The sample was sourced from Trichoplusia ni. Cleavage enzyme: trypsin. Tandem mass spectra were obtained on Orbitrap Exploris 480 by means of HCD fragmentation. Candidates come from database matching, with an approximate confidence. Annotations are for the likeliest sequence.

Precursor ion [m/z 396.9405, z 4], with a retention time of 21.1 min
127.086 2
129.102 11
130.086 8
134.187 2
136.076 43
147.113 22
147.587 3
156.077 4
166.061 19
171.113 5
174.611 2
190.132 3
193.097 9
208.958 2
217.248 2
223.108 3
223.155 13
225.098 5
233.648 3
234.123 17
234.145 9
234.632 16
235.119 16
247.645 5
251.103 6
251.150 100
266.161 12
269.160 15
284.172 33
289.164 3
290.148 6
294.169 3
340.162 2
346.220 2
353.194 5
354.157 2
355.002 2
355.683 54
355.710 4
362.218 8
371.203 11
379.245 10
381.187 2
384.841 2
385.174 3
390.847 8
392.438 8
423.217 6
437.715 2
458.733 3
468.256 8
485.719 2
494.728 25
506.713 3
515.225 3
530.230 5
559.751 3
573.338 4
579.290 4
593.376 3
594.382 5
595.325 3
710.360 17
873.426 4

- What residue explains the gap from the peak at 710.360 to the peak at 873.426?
  That is a gap of 163.066, so it matches tyrosine (Y) (residue mass 163.063).

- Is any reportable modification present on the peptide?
  None to report.

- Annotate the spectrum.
  147.113 is y1 +K, 234.145 is y2 +S, 371.203 is y3 +H, 468.256 is y4 +P, 234.632 is y4++, 294.169 is b2 +HR, 147.587 is b2++, 247.645 is b4++ +LS, 595.325 is b5 +T, 710.360 is b6 +D, 355.683 is b6++, 873.426 is b7 +Y, 494.728 is b8++ +D, 129.102 is y1-H2O, 130.086 is y1-NH3, 353.194 is y3-H2O, 579.290 is y5-H2O, 290.148 is y5-H2O++, 289.164 is b5-H2O++, 485.719 is b8-H2O++, 392.438 is parent-H2O++++, 225.098 is internal HS, 235.119 is internal PH, 136.076 is imm. Y

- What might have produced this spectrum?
  HRLSTDYDEPHSK
Posterior probability: 99%